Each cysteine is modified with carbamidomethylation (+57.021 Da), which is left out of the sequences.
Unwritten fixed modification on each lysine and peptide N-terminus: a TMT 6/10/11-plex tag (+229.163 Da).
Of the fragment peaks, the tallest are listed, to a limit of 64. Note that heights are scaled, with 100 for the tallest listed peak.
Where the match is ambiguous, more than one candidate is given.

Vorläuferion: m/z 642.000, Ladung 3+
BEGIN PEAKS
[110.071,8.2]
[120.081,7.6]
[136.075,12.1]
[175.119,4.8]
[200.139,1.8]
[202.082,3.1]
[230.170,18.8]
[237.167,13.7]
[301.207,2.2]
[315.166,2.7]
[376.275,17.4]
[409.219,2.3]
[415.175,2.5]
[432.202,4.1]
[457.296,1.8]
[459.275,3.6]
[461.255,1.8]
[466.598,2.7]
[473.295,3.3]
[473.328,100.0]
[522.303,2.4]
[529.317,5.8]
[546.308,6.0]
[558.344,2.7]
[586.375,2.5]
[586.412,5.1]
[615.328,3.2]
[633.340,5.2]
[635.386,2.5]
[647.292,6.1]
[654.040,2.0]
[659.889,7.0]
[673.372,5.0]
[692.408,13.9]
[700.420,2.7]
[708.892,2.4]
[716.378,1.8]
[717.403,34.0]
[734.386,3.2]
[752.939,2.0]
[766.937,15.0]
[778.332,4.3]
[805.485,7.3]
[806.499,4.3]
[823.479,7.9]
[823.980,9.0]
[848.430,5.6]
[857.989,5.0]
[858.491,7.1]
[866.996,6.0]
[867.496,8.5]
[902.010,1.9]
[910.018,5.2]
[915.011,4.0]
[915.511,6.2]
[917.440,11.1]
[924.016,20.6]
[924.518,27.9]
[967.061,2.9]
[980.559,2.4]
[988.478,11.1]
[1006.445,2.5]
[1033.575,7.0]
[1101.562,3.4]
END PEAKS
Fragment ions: 175.119 -> y1, 432.202 -> y3, 647.292 -> y5, 778.332 -> y6, 1006.445 -> y8, 529.317 -> b3, 1033.575 -> b7, 415.175 -> y3-NH3, 136.075 -> immonium Y, 230.170 -> whole tag
Top hit: GLELYLDLMSQPCR, very likely, 90%
Modifications: only the fixed ones; Share of listed intensity explained: 13%; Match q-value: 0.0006; Protein match: Glutathione S-transferase theta-3 (Gstt3, Q99L20); Protein positions: 2-15; Organism: Mus musculus; Observed mass: 1922.978 Da; Order not fixed by the main ion series: G1-E3, L4-L6, S10-Q11, P12-C13

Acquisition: The sample comes from Mus musculus. The sample: strain: C57BL/6N; sex: male and female mixed in TMT set. Digestion protease: trypsin. How were the spectra acquired? On Orbitrap Exploris 240, using HCD.